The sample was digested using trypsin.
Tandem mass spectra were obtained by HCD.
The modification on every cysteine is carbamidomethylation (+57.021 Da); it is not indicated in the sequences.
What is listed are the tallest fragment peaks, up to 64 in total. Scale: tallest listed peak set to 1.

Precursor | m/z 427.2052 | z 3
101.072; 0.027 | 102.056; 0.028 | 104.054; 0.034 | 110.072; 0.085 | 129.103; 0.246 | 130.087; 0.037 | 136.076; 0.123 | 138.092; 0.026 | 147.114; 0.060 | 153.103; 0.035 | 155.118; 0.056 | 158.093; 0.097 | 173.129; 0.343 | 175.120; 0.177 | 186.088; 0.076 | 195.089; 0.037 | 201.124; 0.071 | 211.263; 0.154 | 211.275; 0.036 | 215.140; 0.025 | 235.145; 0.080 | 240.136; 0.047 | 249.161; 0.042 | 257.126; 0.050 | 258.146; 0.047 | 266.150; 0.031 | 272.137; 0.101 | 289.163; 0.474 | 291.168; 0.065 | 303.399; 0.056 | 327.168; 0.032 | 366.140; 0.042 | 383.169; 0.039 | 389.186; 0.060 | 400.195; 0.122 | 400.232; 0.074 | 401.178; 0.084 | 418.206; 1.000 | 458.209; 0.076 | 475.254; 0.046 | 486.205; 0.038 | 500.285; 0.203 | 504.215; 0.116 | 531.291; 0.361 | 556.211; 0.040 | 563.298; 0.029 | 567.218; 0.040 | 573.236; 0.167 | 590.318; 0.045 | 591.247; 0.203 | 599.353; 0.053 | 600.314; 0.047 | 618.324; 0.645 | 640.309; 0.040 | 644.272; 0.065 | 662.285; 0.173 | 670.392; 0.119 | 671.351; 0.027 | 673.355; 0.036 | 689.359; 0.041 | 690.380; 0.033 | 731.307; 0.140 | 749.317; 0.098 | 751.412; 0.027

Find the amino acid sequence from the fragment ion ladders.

At charge 3+, a precursor m/z of 427.2052 gives a neutral mass of 1278.594 Da.

For the y series, read from the C-terminus and start from water plus a proton (19.018):
y1 175.120: +156.102 = R
y2 289.163: +114.043 = N
y3 418.206: +129.043 = E
y4 531.291: +113.085 = L/I
y5 618.324: +87.033 = S
y6 689.359: +71.035 = A
Delta mass, final y ion to intact peptide (MH+): 590.24 = residues left unassigned

The b series is read from the N-terminus and starts from a proton (1.007):
b2 258.146: +257.139 = a gap (could be E + K, or R + T, in either order)
b3 389.186: +131.040 = M
b4 504.215: +115.029 = D
b5 591.247: +87.032 = S
b6 662.285: +71.038 = A
b7 749.317: +87.032 = S

Result: (257.139 Da)MDSASLENR, incomplete where a mass is shown. Mass does not tell L from I, so L stands for either.

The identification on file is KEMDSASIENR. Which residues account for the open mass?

257.139: KE, 257.138 by calculation
Its calculated mass is 1278.587 Da, and the precursor gives 1278.594.

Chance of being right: 0.99
Matched peaks: 418.206 y3, 618.324 y5, 289.163 y2, 531.291 y4, 173.129 int(SI-CO), 591.247 b5, 175.120 y1, 662.285 b6, 573.236 b5-H2O, 731.307 b7-H2O, 400.195 y3-H2O, 504.215 b4, 272.137 y2-NH3, 749.317 b7, 158.093 y1-NH3, 401.178 y3-NH3, 201.124 int(SI), 644.272 b6-H2O, 389.186 b3, 600.314 y5-H2O, 240.136 b2-H2O, 258.146 b2, 689.359 y6, 486.205 b4-H2O, 104.054 imm. M, 266.150 y4^2, 102.056 imm. E, 671.351 y6-H2O